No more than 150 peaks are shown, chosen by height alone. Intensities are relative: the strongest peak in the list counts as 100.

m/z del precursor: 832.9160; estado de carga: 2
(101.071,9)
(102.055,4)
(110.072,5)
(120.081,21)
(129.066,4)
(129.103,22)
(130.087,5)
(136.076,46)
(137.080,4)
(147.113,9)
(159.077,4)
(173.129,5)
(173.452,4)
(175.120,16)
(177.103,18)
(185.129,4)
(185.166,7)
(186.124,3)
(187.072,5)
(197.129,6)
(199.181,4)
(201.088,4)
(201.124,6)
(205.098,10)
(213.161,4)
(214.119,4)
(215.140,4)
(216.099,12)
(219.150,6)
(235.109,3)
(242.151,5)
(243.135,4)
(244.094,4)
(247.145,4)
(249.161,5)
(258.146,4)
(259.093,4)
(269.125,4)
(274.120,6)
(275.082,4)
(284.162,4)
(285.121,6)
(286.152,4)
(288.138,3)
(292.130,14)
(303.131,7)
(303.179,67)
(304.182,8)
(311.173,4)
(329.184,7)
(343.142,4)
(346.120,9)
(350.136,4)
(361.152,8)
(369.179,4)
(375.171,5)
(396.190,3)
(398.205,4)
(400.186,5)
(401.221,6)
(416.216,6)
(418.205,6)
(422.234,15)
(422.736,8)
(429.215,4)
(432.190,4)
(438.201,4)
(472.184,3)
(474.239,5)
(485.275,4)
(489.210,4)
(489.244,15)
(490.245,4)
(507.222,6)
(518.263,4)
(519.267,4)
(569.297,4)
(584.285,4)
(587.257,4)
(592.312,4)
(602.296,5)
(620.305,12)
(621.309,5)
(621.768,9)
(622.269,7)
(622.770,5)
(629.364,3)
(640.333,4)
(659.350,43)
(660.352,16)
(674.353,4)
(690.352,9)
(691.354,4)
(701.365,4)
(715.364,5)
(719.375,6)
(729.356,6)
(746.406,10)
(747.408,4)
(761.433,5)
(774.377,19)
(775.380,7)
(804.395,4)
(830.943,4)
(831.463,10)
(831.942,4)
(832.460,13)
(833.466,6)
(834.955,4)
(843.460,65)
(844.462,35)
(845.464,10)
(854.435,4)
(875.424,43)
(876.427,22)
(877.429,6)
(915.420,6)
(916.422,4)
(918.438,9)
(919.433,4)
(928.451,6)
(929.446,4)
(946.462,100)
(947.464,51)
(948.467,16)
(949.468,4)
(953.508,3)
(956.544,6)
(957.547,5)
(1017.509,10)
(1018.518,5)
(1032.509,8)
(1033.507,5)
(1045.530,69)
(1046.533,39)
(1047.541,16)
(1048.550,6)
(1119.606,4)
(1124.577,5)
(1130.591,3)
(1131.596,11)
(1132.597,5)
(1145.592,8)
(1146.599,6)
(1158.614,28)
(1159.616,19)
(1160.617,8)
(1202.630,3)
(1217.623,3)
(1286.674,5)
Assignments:
mz,ion
175.120,y1 +R
303.179,y2 +Q
418.205,y3 +D
489.244,y4 +A
659.350,y6 +GI
774.377,y7 +D
875.424,y8 +T
946.462,y9 +A
1045.530,y10 +V
1158.614,y11 +L
1286.674,y12 +Q
205.098,b2 +GF
292.130,b3 +S
507.222,b5 +SQ
620.305,b6 +L
719.375,b7 +V
286.152,y2-NH3
429.215,y8-H2O++
928.451,y9-H2O
274.120,b3-H2O
361.152,b4-H2O
489.210,b5-H2O
602.296,b6-H2O
701.365,b7-H2O
177.103,a2
592.312,a6
159.077,AD-CO internal
185.129,IA internal
185.166,LV-CO internal
187.072,AD internal
213.161,LV internal
216.099,SQ internal
235.109,FS internal
242.151,QL internal
244.094,DQ internal
285.121,SSQ-H2O internal
303.131,SSQ internal
311.173,SQL-H2O internal
329.184,SQL internal
416.216,SSQL internal
101.071,immonium Q
120.081,immonium F
304.182,y2 iso1
490.245,y4 iso1
621.309,b6 iso1
660.352,y6 iso1
775.380,y7 iso1
876.427,y8 iso1
877.429,y8 iso2
947.464,y9 iso1
948.467,y9 iso2
949.468,y9 iso3
1046.533,y10 iso1
1047.541,y10 iso2
1048.550,y10 iso3
1159.616,y11 iso1
1160.617,y11 iso2
Top candidate: GFSSQLVATDGIADQR - 0.99
PTMs: none | Formula: C70H113N21O26 | Calculated mass: 1663.8166 Da | Precursor mass error: +0.5 ppm | Explained intensity: 57% | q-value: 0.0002 | Precursor neutral mass: 1663.817 Da | Residues whose order the peaks leave open: G1-F2, G11-I12

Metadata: Conditions of this sample: organism: mouse cecal microbiota; treatment: 100% U-13C glucose labelling; medium: deoxygenated M9 medium with 0.3 g/L sodium thioglycolate; setting: anaerobic incubation. The digesting enzyme was trypsin. Recorded with HCD fragmentation (instrument: Orbitrap Fusion Lumos).